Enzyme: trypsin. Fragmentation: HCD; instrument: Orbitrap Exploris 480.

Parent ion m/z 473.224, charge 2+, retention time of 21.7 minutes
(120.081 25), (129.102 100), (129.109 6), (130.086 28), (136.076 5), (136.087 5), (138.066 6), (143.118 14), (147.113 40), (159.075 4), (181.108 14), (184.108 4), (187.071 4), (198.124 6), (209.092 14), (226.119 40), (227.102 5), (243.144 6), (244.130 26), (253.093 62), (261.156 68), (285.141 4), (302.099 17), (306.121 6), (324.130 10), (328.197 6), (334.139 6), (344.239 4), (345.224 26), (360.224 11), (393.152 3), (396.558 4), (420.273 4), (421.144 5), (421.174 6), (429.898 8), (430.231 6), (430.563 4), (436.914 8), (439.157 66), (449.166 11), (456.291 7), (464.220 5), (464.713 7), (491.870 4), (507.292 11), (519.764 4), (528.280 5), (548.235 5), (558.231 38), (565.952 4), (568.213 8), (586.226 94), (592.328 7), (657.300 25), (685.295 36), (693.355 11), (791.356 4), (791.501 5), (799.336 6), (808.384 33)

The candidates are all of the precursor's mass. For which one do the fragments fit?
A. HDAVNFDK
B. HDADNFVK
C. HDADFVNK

Best fit: C
The matched b and y ions number 6 for A, 8 for B and 12 for C.

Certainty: 99%
Peak annotations:
ion	m/z
immonium F	120.081
y1-H2O	129.102
y1-NH3	130.086
y1	147.113
int(DA-CO)	159.075
int(DA)	187.071
y2-H2O	243.144
y2-NH3	244.130
b2	253.093
y2	261.156
int(DAD)	302.099
b3-H2O	306.121
b3	324.130
int(ADF)	334.139
y3	360.224
b4-H2O	421.144
b4	439.157
int(DADF)	449.166
p-H2O++	464.220
p-NH3++	464.713
y4	507.292
a5	558.231
b5-H2O	568.213
b5	586.226
a6	657.300
b6	685.295
y6	693.355
y7-NH3	791.356
b7	799.336
y7	808.384